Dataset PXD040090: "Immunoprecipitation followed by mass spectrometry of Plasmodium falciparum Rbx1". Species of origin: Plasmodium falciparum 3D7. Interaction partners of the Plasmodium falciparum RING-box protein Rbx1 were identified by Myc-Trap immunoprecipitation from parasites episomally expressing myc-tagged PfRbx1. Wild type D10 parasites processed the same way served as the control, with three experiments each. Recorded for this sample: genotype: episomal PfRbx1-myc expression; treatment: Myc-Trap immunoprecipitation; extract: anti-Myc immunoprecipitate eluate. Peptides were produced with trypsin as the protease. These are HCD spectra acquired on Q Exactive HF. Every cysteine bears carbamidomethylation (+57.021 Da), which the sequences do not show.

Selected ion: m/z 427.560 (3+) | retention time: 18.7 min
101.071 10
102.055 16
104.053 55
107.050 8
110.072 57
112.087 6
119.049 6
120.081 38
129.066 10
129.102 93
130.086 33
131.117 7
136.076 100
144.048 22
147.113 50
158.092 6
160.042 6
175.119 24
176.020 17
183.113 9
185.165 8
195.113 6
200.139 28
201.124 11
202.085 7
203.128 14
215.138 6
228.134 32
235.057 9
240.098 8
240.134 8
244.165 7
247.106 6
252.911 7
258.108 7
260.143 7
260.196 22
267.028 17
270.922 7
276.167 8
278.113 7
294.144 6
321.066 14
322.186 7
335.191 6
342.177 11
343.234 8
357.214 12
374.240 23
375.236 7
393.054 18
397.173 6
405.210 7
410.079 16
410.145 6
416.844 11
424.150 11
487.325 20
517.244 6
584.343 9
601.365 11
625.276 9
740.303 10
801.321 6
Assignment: MKEQYNINIK
Confidence: 99%
Not ruled out: none in contention
Mods: none
Molecular formula: C56H93N15O17S
Monoisotopic mass: 1279.6595 Da
Intensity explained: 46%
Bonds covered: 7 of 9
Taxon: Plasmodium falciparum
Neutral mass: 1279.658 Da
Peak annotations: 136.076 imm Y; 129.102 y1-H2O; 104.053 imm M; 147.113 y1; 130.086 y1-NH3; 374.240 y3; 260.196 y2; 487.325 y4; 102.055 imm E; 357.214 y3-NH3; 342.177 internal-NIN; 601.365 y5; 101.071 imm Q; 584.343 y5-NH3; 244.165 y4++; 260.143 b2; 517.244 b4